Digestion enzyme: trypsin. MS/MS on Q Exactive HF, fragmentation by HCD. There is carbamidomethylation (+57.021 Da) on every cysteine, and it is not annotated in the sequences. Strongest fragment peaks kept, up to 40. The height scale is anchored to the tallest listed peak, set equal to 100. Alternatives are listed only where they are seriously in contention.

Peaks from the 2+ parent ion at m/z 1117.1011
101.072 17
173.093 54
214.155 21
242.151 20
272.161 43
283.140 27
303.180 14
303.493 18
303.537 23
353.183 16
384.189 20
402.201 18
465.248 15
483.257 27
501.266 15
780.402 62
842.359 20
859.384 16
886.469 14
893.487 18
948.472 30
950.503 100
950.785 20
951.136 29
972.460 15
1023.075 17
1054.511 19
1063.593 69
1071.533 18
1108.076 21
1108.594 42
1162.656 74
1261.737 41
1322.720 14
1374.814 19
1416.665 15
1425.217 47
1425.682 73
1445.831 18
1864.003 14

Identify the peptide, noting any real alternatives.
QIQSDSEALVVIGIGGSYLGAR
Estimated probability: 0.99

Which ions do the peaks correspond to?
303.180 = y3; 780.402 = y8; 893.487 = y9; 950.503 = y10; 1063.593 = y11; 1162.656 = y12; 1261.737 = y13; 1374.814 = y14; 1445.831 = y15; 1864.003 = y19; 242.151 = b2; 859.384 = b8; 972.460 = b9; 1071.533 = b10; 353.183 = b3-NH3; 842.359 = b8-NH3; 1054.511 = b10-NH3; 1322.720 = b13-H2O; 101.072 = a1; 214.155 = a2; 1108.076 = parent-H2O(2+); 1108.594 = parent-NH3(2+)

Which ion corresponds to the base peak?
The peak at m/z 950.503 belongs to y10, i.e. the last 10 residues (GIGGSYLGAR), charge 1+.